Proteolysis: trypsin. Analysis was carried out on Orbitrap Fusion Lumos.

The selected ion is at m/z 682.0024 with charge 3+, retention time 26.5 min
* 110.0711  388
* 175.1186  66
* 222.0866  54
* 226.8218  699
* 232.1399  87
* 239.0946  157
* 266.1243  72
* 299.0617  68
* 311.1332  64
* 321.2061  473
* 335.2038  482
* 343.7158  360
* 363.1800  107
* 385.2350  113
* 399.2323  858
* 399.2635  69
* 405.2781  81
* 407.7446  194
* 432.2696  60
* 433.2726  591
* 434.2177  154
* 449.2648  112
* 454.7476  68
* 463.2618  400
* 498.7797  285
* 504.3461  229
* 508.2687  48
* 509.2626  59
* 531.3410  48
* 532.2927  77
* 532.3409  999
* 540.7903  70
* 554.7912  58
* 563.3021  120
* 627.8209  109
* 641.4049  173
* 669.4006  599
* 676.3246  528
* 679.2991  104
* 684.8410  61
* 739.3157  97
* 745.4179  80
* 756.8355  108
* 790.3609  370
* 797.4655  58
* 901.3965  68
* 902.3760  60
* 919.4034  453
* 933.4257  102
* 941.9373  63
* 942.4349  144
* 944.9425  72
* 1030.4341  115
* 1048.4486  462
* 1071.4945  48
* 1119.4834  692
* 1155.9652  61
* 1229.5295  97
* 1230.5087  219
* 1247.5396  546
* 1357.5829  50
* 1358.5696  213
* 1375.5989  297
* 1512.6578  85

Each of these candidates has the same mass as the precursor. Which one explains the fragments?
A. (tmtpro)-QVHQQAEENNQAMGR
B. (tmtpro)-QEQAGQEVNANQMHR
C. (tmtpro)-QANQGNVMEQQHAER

(tmtpro)-QVHQQAEENNQAMGR, labeled A. b and y ions with a match: 24 for A, 2 for B and 2 for C.

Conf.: 99%
Annotated peaks: 175.12 (y(1)); 232.14 (y(2)); 363.18 (y(3)); 434.22 (y(4)); 676.32 (y(6)); 790.36 (y(7)); 919.40 (y(8)); 1048.45 (y(9)); 1119.48 (y(10)); 1247.54 (y(11)); 1375.60 (y(12)); 1512.66 (y(13)); 756.84 (y(13)^2); 433.27 (b(1)); 532.34 (b(2)); 669.40 (b(3)); 335.20 (b(3)^2); 797.47 (b(4)); 399.23 (b(4)^2); 463.26 (b(5)^2); 498.78 (b(6)^2); 563.30 (b(7)^2); 627.82 (b(8)^2); 684.84 (b(9)^2); 901.40 (y(8)-H2O); 902.38 (y(8)-NH3); 1030.43 (y(9)-H2O); 1229.53 (y(11)-H2O); 1230.51 (y(11)-NH3); 1357.58 (y(12)-H2O); 1358.57 (y(12)-NH3); 679.30 (y(12)-H2O^2); 454.75 (b(5)-NH3^2); 554.79 (b(7)-NH3^2); 405.28 (a(1)); 504.35 (a(2)); 641.40 (a(3)); 266.12 (internal-HQ); 110.07 (Imm-H)